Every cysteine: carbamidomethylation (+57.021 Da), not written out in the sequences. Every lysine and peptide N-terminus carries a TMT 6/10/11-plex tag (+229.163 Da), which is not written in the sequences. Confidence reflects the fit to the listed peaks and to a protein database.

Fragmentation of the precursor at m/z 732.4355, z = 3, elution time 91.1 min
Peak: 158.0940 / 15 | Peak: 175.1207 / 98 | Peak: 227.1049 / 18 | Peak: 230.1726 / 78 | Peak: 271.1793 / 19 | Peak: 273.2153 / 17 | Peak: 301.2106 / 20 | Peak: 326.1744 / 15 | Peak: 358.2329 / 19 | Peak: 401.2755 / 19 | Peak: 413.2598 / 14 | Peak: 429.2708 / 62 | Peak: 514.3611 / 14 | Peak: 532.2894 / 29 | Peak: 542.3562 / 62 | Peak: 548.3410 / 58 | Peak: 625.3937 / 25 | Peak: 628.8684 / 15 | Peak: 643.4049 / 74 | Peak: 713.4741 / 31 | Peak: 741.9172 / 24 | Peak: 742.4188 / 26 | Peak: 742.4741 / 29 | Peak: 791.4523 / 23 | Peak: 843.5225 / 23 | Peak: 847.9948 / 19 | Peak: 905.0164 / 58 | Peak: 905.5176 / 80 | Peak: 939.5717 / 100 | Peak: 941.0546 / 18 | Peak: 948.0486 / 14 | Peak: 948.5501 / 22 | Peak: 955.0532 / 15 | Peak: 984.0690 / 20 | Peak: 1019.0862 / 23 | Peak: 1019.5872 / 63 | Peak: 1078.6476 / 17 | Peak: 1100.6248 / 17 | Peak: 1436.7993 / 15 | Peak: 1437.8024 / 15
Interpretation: AGAITVTAADRPEVLNVIR
Probability correct: 99%
PTMs: only the fixed ones; Molecular formula: C93[13C]4H168N27[15N]O29; Calculated monoisotopic mass: 2194.2637 Da; Precursor mass error: +9.6 ppm; Explained intensity: 86%; Species: Desulfitobacterium hafniense; Neutral mass: 2194.285 Da; Stretches of unproven order: A8-D10, P12-E13, V17-I18
Peak identities:
y1-NH3 158.0940
y1 175.1207
int. PE 227.1049
tag ion 230.1726
y2-NH3 271.1793
a1 273.2153
b1 301.2106
int. PEV 326.1744
b2 358.2329
a3 401.2755
b3 429.2708
a4 514.3611
b4 542.3562
y9++ 548.3410
b5-H2O 625.3937
b11++ 628.8684
b5 643.4049
y6 713.4741
b13++ 741.9172
b13++ isotope 742.4188
b6 742.4741
b14++ 791.4523
b7 843.5225
b15++ 847.9948
b16++ 905.0164
b16++ isotope 905.5176
y8 939.5717
y18++ 948.0486
y18++ isotope 948.5501
y9-NH3 1078.6476
b10 1100.6248
y13-NH3 1436.7993
y13-NH3 isotope 1437.8024

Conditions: Sampled organism(s): Desulfitobacterium hafniense DCB-2. Recorded for this sample: strain: DCB-2; material: cells; extract: OFF-Gel peptide fraction; fraction: 07. The peptides result from digestion with trypsin. These are HCD spectra acquired on Orbitrap Fusion Lumos.